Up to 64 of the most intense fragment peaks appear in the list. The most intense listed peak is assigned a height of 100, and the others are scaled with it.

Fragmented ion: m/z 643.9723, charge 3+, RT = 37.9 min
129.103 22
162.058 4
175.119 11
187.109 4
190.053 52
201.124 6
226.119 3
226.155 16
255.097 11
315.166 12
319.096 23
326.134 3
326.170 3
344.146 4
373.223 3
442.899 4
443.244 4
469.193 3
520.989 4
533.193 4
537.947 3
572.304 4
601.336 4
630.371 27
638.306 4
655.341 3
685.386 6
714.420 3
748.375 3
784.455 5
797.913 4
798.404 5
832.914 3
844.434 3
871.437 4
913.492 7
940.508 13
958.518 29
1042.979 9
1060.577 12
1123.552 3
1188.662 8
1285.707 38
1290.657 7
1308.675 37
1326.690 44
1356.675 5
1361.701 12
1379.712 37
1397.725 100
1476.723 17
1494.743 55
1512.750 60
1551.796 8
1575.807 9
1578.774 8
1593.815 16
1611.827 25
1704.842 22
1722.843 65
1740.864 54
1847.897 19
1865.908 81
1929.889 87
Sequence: [+42.0106]-M[+15.9949]EVDAPGVDGRDGLRER
Estimated probability: 99%
Calculated monoisotopic mass: 1928.9010 Da; Precursor error: -3.1 ppm; Intensity explained: 59%; Bonds covered: 8 of 16; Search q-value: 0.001; Precursor neutral mass: 1928.895 Da; Order taken from the database: P6-D9, G10-D12, G13-E16
Assigned peaks:
* 175.12 = y1
* 630.37 = y5
* 958.52 = y8
* 1326.69 = y12
* 1397.73 = y13
* 1512.75 = y14
* 1611.83 = y15
* 537.95 = y15+++
* 1740.86 = y16
* 190.05 = b1
* 319.10 = b2
* 533.19 = b4
* 940.51 = y8-H2O
* 1308.68 = y12-H2O
* 655.34 = y12-NH3++
* 1379.71 = y13-H2O
* 1494.74 = y14-H2O
* 1593.82 = y15-H2O
* 1722.84 = y16-H2O
* 255.10 = b2-CH4SO
* 469.19 = b4-CH4SO
* 162.06 = a1
* 638.31 = precursor-NH3+++
* 226.12 = int APG
* 326.13 = int EVD-H2O
* 344.15 = int EVD
Likely also present: PKFEVIEKPQA [z=2] - b2 226.16, y3 315.17, b3 373.22, y5 572.30, b5 601.34, y6 685.39, b6 714.42, y7 784.46, y10 1188.66

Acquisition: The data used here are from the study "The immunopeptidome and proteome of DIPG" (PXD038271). Organism of origin: Homo sapiens. Immunopeptidomics of patient-derived diffuse intrinsic pontine glioma (DIPG) cell lines to find HLA class I-presented peptide targets for immunotherapy. Four HLA-A*02:01-positive cell lines were lysed and HLA complexes captured sequentially, first with the anti-HLA-A2 antibody BB7.2, then with the pan class I antibody W6/32, giving one run per antibody per line. The sample: strain: SU-DIPG35; material: cultured cells; health: diffuse intrinsic pontine glioma; medium: tumor stem medium; extract: HLA-A2 peptide pull-down (BB7.2); method: Q Exactive Plus, nanoLC-MS/MS DDA. Enzyme field: none; sample not digested.